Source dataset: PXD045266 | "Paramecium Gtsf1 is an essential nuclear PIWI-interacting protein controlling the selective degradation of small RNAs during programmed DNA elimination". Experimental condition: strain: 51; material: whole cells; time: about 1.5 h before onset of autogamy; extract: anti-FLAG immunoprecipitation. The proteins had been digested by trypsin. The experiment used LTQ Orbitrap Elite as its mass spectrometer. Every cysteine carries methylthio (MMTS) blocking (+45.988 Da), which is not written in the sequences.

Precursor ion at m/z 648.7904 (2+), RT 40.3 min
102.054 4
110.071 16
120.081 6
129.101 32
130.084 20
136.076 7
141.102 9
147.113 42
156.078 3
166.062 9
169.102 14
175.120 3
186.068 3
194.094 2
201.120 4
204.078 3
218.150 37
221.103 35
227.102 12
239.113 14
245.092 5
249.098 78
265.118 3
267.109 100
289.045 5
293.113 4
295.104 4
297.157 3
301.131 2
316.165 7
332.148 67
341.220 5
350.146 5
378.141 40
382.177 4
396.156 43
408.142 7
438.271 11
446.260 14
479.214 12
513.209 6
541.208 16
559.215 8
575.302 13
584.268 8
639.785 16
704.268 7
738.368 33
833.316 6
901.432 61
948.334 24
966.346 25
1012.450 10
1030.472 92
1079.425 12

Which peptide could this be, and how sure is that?
EHEYYDELAK
Probability: 95%

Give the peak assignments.
102.054: a1 | 110.071: H immonium | 129.101: y1-H2O | 130.084: y1-NH3 | 136.076: Y immonium | 147.113: y1 | 201.120: y2-NH3 | 218.150: y2 | 239.113: a2 | 249.098: b2-H2O | 265.118: internal-EY-CO | 267.109: b2 | 293.113: internal-EY | 378.141: b3-H2O | 396.156: b3 | 408.142: internal-YDE | 541.208: b4-H2O | 559.215: b4 | 575.302: y5 | 584.268: y9^2 | 639.785: precursor-H2O^2 | 704.268: b5-H2O | 738.368: y6 | 901.432: y7 | 948.334: b7-H2O | 966.346: b7 | 1030.472: y8 | 1079.425: b8

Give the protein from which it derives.
60S acidic ribosomal protein P0 (POCTA_138.1.T0600241, A0A8S1V712, Paramecium octaurelia), residues 76 to 85.

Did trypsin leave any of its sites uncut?
Missed cleavages: none.

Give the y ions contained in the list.
y1, y2, y5, y6, y7, y8 and y9.